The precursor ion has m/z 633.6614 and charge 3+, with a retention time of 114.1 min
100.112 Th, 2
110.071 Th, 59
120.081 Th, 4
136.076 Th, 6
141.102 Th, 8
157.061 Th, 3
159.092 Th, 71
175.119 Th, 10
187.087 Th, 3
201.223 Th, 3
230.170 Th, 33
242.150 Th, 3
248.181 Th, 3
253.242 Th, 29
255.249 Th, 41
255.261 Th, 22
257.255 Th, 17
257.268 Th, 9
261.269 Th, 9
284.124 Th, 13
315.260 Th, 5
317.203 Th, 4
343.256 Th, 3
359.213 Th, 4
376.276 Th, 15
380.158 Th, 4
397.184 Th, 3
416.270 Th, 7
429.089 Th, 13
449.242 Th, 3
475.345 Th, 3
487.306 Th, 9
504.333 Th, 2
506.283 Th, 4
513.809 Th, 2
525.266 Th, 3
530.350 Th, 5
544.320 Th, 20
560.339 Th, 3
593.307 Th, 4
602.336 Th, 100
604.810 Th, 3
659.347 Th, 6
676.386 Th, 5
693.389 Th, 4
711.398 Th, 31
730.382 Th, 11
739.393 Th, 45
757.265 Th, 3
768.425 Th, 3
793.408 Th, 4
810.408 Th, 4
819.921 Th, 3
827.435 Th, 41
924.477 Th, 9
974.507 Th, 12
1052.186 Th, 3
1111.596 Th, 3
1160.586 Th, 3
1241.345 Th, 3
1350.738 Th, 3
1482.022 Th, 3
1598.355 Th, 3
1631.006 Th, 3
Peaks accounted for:
y1 175.119
y4 544.320
y5 659.347
y6 730.382
y7 827.435
y8 974.507
y9 1160.586
b1 317.203
b2 416.270
b3 487.306
b4 602.336
b5 739.393
y7-NH3 810.408
a5 711.398
int(LQ) 242.150
int(PAD) 284.124
int(PADLQ) 525.266
immonium H 110.071
immonium F 120.081
immonium W 159.092
tag ion 230.170
Ranking:
1) (tmt)-SVADHWFPADLQQR, 99%
Modifications: a TMT 6/10/11-plex tag on the N-terminus
Elemental formula: C83[13C]4H128N23[15N]O24
Mass error: -0.7 ppm
Backbone bonds with an ion: 11 of 13
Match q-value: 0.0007

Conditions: Biological source: Cyprinodon variegatus. Conditions of this sample: run type: fraction series; material: liver; sex: male; TMT mix: 5 ethinyl estradiol 100 ng/L pools and 5 solvent control (DMSO) pools; time: 7 days exposure. Proteins were subjected to digestion with trypsin. Recorded on LTQ Orbitrap Elite.